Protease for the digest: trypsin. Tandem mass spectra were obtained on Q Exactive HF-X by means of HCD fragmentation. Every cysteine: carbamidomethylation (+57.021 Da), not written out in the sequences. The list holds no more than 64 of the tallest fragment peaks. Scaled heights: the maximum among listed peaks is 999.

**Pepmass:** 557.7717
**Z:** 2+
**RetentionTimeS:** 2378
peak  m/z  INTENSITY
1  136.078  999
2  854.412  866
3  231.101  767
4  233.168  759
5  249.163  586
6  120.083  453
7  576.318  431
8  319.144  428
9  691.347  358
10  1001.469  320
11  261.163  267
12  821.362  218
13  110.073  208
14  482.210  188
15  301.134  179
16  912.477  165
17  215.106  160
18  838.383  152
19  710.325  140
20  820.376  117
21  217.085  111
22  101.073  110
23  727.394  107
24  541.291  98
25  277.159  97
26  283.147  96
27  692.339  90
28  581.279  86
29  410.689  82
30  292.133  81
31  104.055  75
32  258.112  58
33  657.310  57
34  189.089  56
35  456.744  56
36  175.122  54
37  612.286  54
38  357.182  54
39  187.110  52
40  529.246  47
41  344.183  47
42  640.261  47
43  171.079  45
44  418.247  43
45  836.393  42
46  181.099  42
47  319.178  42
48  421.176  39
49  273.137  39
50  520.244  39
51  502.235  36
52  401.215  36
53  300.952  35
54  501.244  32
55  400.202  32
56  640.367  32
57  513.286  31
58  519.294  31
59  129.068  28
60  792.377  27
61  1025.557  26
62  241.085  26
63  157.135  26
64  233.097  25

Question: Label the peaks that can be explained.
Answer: 319.144 = y2, 482.210 = y3, 581.279 = y4, 710.325 = y5, 838.383 = y6, 277.159 = b2, 301.134 = y2-18, 820.376 = y6-18, 821.362 = y6-17, 410.689 = y6-18^2+, 249.163 = a2, 357.182 = internal QEV, 400.202 = internal VYH, 421.176 = internal YQE, 520.244 = internal YQEV, 529.246 = internal EVYH, 101.073 = imm Q, 110.073 = imm H, 136.078 = imm Y

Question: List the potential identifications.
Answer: IYQEVYHY (prob. 0.99)
Probably co-isolated: TDMTEAIGQSVGHTAR [z=3] - 175.122 = y1, 217.085 = b2, 541.291 = y5, 727.394 = y7, 912.477 = y9, 1025.557 = y10